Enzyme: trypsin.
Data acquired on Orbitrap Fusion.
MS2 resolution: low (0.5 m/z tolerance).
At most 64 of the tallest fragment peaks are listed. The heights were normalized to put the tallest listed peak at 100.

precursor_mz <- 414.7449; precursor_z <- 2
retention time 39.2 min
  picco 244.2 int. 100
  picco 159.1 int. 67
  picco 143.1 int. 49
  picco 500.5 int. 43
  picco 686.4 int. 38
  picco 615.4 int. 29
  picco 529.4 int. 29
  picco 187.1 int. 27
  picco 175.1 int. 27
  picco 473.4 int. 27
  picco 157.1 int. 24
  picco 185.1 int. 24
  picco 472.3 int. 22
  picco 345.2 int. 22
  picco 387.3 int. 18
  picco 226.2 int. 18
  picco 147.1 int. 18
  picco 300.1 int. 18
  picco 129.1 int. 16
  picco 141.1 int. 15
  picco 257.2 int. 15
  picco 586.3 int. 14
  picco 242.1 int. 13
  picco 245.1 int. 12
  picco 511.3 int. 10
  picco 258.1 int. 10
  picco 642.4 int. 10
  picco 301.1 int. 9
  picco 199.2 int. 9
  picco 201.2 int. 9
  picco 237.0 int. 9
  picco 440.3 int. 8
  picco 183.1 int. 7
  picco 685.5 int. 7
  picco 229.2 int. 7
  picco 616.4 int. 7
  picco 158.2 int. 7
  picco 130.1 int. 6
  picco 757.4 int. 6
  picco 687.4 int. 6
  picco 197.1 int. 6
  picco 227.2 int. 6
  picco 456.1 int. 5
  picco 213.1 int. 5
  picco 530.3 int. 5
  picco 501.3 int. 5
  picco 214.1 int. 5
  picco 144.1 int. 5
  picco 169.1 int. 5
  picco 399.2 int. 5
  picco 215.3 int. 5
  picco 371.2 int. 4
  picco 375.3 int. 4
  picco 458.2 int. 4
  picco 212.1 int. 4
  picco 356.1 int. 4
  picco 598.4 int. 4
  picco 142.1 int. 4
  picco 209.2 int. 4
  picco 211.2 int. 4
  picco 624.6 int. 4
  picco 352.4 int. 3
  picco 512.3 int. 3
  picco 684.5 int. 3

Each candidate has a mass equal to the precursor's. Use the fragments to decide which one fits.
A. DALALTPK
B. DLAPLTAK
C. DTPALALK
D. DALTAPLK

(A)
Matching the b and y ions to the spectrum gives 10 for A, 5 for B, 2 for C and 6 for D.

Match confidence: 0.99
Fragment annotation: y1+ 147.1 | y2+ 244.2 | y3+ 345.2 | y4+ 458.2 | y5+ 529.4 | y6+ 642.4 | b2+ 187.1 | b3+ 300.1 | b4+ 371.2 | y1-H2O+ 129.1 | y2-H2O+ 226.2 | y4-H2O+ 440.3 | b2-H2O+ 169.1 | a2+ 159.1 | y5+ 13C 530.3